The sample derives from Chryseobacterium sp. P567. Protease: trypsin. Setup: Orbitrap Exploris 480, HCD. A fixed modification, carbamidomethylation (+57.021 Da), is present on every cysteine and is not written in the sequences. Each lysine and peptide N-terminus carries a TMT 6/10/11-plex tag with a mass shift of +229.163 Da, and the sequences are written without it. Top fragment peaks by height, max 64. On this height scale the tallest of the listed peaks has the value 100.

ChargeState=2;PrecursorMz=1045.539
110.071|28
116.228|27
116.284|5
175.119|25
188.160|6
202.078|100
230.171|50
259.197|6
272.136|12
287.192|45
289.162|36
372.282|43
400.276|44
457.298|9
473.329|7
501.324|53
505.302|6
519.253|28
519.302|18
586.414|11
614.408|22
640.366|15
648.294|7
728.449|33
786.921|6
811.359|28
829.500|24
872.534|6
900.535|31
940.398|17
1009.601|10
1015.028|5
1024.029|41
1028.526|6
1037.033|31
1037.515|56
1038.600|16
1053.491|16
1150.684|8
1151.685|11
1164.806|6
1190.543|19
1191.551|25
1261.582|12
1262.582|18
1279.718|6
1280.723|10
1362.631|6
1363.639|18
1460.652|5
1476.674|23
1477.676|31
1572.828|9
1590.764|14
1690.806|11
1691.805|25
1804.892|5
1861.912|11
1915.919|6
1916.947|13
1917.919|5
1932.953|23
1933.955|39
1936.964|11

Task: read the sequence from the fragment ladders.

Precursor m/z = 1045.539, charge = 2+, neutral mass = 2089.063 Da.

y ladder, read from the C-terminal end, beginning with water plus a proton (19.018):
y1 175.119: +156.101 = R
y2 289.162: +114.043 = N
y4 519.253: +230.091 = tentatively E + T, or M + V, order unknown
y5 648.294: +129.041 = E
y6 811.359: +163.065 = Y
y7 940.398: +129.039 = E
y8 1053.491: +113.093 = L/I
y9 1190.543: +137.052 = H
y10 1261.582: +71.039 = A
y11 1362.631: +101.049 = T
y12 1476.674: +114.043 = N
y14 1690.806: +214.132 = tentatively L/I + T, order unknown
From the last y ion to the whole peptide (MH+): 399.26 = tentatively A + V, or G + L/I, after taking off the terminal +229.16, order unknown

b series, read from the N-terminus, beginning at a proton (1.007):
b1 287.192: +286.185 = G with the terminal +229.16
b2 400.276: +113.084 = L/I
b3 501.324: +101.048 = T
b4 614.408: +113.084 = L/I
b5 728.449: +114.041 = N
b6 829.500: +101.051 = T
b7 900.535: +71.035 = A
b9 1150.684: +250.149 = tentatively H + L/I, order unknown
b10 1279.718: +129.034 = E

Reading, N- to C-terminus: GLTLNTAHLEYE[gap 230.091]NR (unresolved stretches are given as masses). Mass does not tell L from I, so L stands for either.

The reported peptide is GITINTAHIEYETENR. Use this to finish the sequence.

230.091 = TE (calculated 230.090)
Calculated mass 2089.064 Da; observed 2089.063 Da.

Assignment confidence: firm
Peaks accounted for:
  110.07 immonium H
  175.12 y1
  230.17 whole tag
  259.20 a1
  272.14 y2-17
  287.19 b1
  289.16 y2
  372.28 a2
  400.28 b2
  473.33 a3
  501.32 b3
  519.25 y4
  519.30 b8^2
  586.41 a4
  614.41 b4
  640.37 b10^2
  648.29 y5
  728.45 b5
  811.36 y6
  829.50 b6
  900.54 b7
  940.40 y7
  1037.03 precursor-17^2
  1053.49 y8
  1150.68 b9
  1151.69 b9 iso1
  1190.54 y9
  1191.55 y9 iso1
  1261.58 y10
  1262.58 y10 iso1
  1279.72 b10
  1280.72 b10 iso1
  1362.63 y11
  1476.67 y12
  1477.68 y12 iso1
  1690.81 y14